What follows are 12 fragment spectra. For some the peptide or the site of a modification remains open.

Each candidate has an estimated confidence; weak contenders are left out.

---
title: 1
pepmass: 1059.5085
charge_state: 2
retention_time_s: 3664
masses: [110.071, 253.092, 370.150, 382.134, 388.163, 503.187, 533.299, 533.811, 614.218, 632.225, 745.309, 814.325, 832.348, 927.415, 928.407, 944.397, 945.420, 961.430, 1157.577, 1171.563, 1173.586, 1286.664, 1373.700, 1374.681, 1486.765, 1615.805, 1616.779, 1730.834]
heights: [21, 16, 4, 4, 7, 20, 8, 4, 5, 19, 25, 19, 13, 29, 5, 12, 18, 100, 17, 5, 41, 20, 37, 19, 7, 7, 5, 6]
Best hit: YSHDELSILVPLQQC[+57.0215]C[+57.0215]R
How sure: probable
Assigned peaks: [(961.430, "y(7)+"), (1173.586, "y(9)+"), (1373.700, "y(11)+"), (927.415, "b(8)-H2O+"), (745.309, "b(6)+"), (110.071, "imm H"), (503.187, "b(4)+"), (1286.664, "y(10)+"), (814.325, "b(7)-H2O+"), (632.225, "b(5)+"), (945.420, "b(8)+"), (1157.577, "b(10)+"), (253.092, "internal HD"), (832.348, "b(7)+"), (944.397, "y(7)-NH3+"), (1486.765, "y(12)+"), (1615.805, "y(13)+"), (388.163, "b(3)+"), (1730.834, "y(14)+"), (614.218, "b(5)-H2O+"), (370.150, "b(3)-H2O+"), (382.134, "internal HDE")]

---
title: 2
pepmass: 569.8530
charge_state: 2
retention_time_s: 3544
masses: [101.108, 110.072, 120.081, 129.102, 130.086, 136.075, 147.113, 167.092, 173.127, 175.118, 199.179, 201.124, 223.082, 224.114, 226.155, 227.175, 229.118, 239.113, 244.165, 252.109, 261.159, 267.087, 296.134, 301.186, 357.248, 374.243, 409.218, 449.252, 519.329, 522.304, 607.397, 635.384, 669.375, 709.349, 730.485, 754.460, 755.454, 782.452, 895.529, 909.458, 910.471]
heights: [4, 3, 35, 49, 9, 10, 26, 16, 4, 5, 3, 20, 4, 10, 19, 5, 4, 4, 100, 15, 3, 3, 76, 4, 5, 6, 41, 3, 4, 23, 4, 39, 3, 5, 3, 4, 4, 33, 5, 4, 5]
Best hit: KLKWPELPK
How sure: probable
Assigned peaks: [(244.165, "y(2)+"), (129.102, "y(1)-H2O+"), (782.452, "b(6)+"), (147.113, "y(1)+"), (226.155, "y(2)-H2O+"), (130.086, "y(1)-NH3+"), (895.529, "b(7)+"), (357.248, "y(3)+"), (101.108, "a(1)+"), (754.460, "a(6)+")]

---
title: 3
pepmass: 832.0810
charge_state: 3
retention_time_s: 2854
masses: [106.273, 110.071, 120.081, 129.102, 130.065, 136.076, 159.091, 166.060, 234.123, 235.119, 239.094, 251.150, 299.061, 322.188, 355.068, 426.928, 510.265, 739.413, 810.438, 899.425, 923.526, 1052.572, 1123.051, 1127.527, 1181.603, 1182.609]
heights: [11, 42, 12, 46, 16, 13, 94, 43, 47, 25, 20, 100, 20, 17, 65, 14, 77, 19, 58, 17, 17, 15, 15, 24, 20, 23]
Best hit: IHAYNLETNAWEEIATKPHEK
How sure: probable
Assigned peaks: [(251.150, "b(2)+"), (159.091, "imm W"), (510.265, "y(4)+"), (810.438, "y(7)+"), (234.123, "b(4)-H2O++"), (129.102, "y(1)-H2O+"), (110.071, "imm H"), (235.119, "internal PH"), (1127.527, "b(10)+"), (1182.609, "y(10)+ isotope"), (1181.603, "y(10)+"), (739.413, "y(6)+"), (322.188, "b(3)+"), (923.526, "y(8)+"), (1052.572, "y(9)+"), (136.076, "imm Y")]

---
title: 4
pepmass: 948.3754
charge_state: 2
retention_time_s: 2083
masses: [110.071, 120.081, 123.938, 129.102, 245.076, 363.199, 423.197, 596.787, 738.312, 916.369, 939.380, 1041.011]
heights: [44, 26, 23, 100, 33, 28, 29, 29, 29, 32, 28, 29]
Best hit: EDM[+15.9949]FKDNFDEMDTSR
How sure: possible
Assigned peaks: [(245.076, "b(2)+"), (738.312, "y(6)+"), (939.380, "prec-H2O++"), (363.199, "y(3)+"), (120.081, "imm F")]

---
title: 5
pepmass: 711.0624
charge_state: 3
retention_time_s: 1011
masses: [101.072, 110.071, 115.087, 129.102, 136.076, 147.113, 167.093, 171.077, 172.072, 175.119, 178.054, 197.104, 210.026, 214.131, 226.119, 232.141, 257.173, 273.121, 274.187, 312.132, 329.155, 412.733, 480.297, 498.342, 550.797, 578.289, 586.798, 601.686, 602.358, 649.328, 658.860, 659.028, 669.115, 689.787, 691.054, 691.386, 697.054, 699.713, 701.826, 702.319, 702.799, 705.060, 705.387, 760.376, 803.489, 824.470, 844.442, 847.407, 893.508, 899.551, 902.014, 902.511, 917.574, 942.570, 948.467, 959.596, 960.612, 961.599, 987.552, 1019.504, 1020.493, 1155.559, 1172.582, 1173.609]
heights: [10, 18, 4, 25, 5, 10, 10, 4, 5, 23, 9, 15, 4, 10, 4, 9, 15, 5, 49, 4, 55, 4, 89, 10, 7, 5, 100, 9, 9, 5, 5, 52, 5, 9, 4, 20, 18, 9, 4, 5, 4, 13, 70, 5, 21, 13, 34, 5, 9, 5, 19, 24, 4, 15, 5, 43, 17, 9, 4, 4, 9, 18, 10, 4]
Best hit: GRDPGALRPHDPAHRPLLR
How sure: probable
Assigned peaks: [(586.798, "b(11)++"), (480.297, "y(8)++"), (705.387, "prec-NH3+++"), (329.155, "b(3)+"), (959.596, "y(8)+"), (902.511, "y(16)++ isotope"), (175.119, "y(1)+"), (902.014, "y(16)++"), (110.071, "imm H"), (1155.559, "b(11)-NH3+"), (197.104, "b(2)-NH3+"), (942.570, "y(8)-NH3+"), (705.060, "prec-H2O+++"), (498.342, "y(4)+"), (214.131, "b(2)+"), (1172.582, "b(11)+"), (893.508, "y(16)-NH3++"), (578.289, "b(11)-NH3++"), (226.119, "internal PGA"), (312.132, "b(3)-NH3+")]

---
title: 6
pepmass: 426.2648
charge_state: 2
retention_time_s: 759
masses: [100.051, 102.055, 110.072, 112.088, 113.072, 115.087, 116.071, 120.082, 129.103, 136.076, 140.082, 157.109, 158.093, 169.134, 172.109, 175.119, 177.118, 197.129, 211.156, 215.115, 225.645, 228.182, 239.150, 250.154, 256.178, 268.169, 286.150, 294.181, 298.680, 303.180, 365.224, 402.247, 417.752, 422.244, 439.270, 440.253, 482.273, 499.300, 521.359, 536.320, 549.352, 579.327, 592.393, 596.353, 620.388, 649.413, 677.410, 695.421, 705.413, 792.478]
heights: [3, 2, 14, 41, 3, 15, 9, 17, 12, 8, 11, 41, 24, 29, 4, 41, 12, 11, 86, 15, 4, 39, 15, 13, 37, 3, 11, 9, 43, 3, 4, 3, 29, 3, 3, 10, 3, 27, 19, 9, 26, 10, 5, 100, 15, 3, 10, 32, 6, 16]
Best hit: RVPPVAGR
How sure: confident
Assigned peaks: [(596.353, "y(6)+"), (298.680, "y(6)++"), (175.119, "y(1)+"), (157.109, "y(1)-H2O+"), (112.088, "imm R-NH3"), (228.182, "a(2)+"), (256.178, "b(2)+"), (695.421, "y(7)+"), (417.752, "prec-NH3++"), (169.134, "internal VP-CO"), (499.300, "y(5)+"), (549.352, "b(5)+"), (158.093, "y(1)-NH3+"), (521.359, "a(5)+"), (215.115, "y(2)-NH3+"), (620.388, "b(6)+"), (239.150, "b(2)-NH3+"), (250.154, "y(5)++"), (286.150, "y(3)-NH3+"), (197.129, "internal VP"), (677.410, "b(7)+"), (579.327, "y(6)-NH3+"), (294.181, "internal VPP"), (592.393, "a(6)+"), (225.645, "b(4)++"), (303.180, "y(3)+"), (649.413, "a(7)+"), (482.273, "y(5)-NH3+"), (402.247, "y(4)+"), (422.244, "internal PPVAG")]

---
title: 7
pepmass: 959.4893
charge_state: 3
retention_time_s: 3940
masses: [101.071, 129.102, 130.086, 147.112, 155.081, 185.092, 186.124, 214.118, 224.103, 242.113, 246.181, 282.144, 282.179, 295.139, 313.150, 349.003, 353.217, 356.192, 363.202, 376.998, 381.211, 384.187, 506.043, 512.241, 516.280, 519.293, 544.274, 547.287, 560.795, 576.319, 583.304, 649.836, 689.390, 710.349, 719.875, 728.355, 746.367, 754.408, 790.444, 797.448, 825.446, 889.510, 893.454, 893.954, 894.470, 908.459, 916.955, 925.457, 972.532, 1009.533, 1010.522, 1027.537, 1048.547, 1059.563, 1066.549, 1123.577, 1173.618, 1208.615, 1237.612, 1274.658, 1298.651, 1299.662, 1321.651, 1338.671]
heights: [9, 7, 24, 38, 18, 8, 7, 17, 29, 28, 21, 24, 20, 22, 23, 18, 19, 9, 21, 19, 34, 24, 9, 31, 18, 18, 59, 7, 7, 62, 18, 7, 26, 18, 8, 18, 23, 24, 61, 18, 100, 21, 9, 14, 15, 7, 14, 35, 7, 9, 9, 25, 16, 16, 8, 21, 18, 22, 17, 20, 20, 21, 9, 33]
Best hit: TTPPSVYPLAPGSAAQTNSM[+15.9949]VTLGC[+57.0215]LVK
How sure: probable
Assigned peaks: [(576.319, "y(5)+"), (790.444, "y(7)+"), (544.274, "internal PPSVY"), (147.112, "y(1)+"), (925.457, "y(18)++"), (381.211, "internal PPSV"), (1338.671, "y(12)+"), (512.241, "internal PGSAAQ"), (224.103, "internal PGS-H2O"), (242.113, "internal PGS"), (689.390, "y(6)+"), (1027.537, "b(10)+"), (130.086, "y(1)-NH3+"), (282.144, "b(3)-H2O+"), (384.187, "internal PGSAA"), (746.367, "b(7)+"), (313.150, "internal APGS"), (1123.577, "y(10)+"), (246.181, "y(2)+"), (889.510, "y(8)+"), (282.179, "internal PLA"), (519.293, "y(4)+"), (728.355, "b(7)-H2O+"), (1173.618, "y(11)-CH4SO+"), (583.304, "b(6)+"), (1237.612, "y(11)+"), (893.954, "y(18)-CH4SO++ isotope"), (893.454, "y(18)-CH4SO++"), (1009.533, "b(10)-H2O+"), (1321.651, "y(12)-NH3+"), (101.071, "imm Q"), (185.092, "b(2)-H2O+"), (129.102, "y(1)-H2O+")]

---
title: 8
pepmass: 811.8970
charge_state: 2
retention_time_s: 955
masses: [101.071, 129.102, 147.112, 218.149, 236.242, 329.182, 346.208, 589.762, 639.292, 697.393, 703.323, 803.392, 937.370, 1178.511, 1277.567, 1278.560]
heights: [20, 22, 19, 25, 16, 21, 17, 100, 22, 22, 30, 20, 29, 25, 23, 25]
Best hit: DNDHSRPDIQVQAK
How sure: probable
Assigned peaks: [(589.762, "b(10)++"), (703.323, "b(12)++"), (937.370, "b(8)+"), (1278.560, "b(11)+ isotope"), (1178.511, "b(10)+"), (218.149, "y(2)+"), (1277.567, "b(11)+"), (129.102, "y(1)-H2O+"), (639.292, "b(11)++"), (329.182, "y(3)-NH3+"), (803.392, "prec-NH3++"), (101.071, "imm Q"), (147.112, "y(1)+"), (346.208, "y(3)+")]

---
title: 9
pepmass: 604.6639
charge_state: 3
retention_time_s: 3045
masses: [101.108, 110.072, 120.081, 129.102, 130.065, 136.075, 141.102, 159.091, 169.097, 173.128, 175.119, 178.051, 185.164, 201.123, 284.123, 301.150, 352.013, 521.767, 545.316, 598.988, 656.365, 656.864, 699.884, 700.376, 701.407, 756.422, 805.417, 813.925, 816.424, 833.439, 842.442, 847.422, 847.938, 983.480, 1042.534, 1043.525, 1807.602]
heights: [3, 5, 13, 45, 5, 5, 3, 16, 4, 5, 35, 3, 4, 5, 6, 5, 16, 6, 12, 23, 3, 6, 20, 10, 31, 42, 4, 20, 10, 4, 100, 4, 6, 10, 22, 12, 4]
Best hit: KGDLSLRPEDGVWALR
How sure: confident
Assigned peaks: [(842.442, "y(15)++"), (756.422, "y(13)++"), (175.119, "y(1)+"), (701.407, "y(6)+"), (598.988, "prec-NH3+++"), (1042.534, "y(9)+"), (813.925, "y(14)++"), (699.884, "y(12)++"), (159.091, "imm W"), (545.316, "y(4)+"), (816.424, "y(7)+"), (521.767, "y(9)++"), (284.123, "b(3)-NH3+"), (656.864, "y(11)++ isotope"), (173.128, "internal LS-CO"), (201.123, "internal LS"), (301.150, "b(3)+"), (169.097, "b(2)-NH3+"), (833.439, "y(15)-H2O++"), (805.417, "y(14)-NH3++"), (656.365, "y(11)++"), (101.108, "a(1)+")]

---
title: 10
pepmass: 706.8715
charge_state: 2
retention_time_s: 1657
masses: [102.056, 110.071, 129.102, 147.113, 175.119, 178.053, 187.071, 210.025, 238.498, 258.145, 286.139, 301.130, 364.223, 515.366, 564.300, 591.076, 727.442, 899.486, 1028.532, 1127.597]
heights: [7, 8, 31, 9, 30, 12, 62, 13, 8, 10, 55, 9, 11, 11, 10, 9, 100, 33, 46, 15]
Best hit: GEVVEGDPDKVLR
How sure: confident
Assigned peaks: [(727.442, "y(6)+"), (187.071, "b(2)+"), (286.139, "b(3)+"), (1028.532, "y(9)+"), (899.486, "y(8)+"), (175.119, "y(1)+"), (1127.597, "y(10)+"), (515.366, "y(4)+"), (364.223, "y(6)++"), (564.300, "y(10)++"), (258.145, "a(3)+"), (102.056, "imm E")]

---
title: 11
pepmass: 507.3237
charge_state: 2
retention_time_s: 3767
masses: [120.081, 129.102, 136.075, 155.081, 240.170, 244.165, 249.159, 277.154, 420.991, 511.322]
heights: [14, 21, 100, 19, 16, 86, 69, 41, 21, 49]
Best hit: LYIIPGIPK
How sure: probable
Assigned peaks: [(136.075, "imm Y"), (244.165, "y(2)+"), (249.159, "a(2)+"), (511.322, "y(5)+"), (277.154, "b(2)+"), (129.102, "y(1)-H2O+"), (155.081, "internal PG")]

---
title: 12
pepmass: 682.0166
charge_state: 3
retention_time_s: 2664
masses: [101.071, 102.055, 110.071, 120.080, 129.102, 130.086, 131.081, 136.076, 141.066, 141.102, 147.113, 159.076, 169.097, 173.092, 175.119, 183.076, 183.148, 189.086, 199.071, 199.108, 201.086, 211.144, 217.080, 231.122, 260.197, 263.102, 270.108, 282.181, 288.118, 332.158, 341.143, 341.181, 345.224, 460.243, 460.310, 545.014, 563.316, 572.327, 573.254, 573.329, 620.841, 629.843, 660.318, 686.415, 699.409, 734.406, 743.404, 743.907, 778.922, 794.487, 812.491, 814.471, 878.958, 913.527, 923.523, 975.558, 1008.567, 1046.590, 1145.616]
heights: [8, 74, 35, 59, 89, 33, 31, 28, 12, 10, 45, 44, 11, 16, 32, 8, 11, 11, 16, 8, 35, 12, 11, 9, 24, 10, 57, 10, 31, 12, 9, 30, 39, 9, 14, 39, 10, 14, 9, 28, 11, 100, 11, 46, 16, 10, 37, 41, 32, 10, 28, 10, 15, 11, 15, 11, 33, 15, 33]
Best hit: ASEAEAPDKHGSASFVSLLK
How sure: probable
Assigned peaks: [(129.102, "y(1)-H2O+"), (102.055, "imm E"), (120.080, "imm F"), (270.108, "b(3)-H2O+"), (147.113, "y(1)+"), (159.076, "b(2)+"), (743.907, "y(14)++ isotope"), (743.404, "y(14)++"), (110.071, "imm H"), (1145.616, "y(11)+"), (130.086, "y(1)-NH3+"), (1008.567, "y(10)+"), (778.922, "y(15)++"), (131.081, "a(2)+"), (288.118, "b(3)+"), (341.181, "internal PDK"), (260.197, "y(2)+"), (878.958, "y(17)++"), (460.310, "y(4)+"), (141.066, "b(2)-H2O+"), (734.406, "y(14)-H2O++"), (341.143, "b(4)-H2O+")]

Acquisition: The biological source of the sample is Homo sapiens. enzyme=trypsin. Peptides were fragmented with HCD and the spectra were recorded on Q Exactive.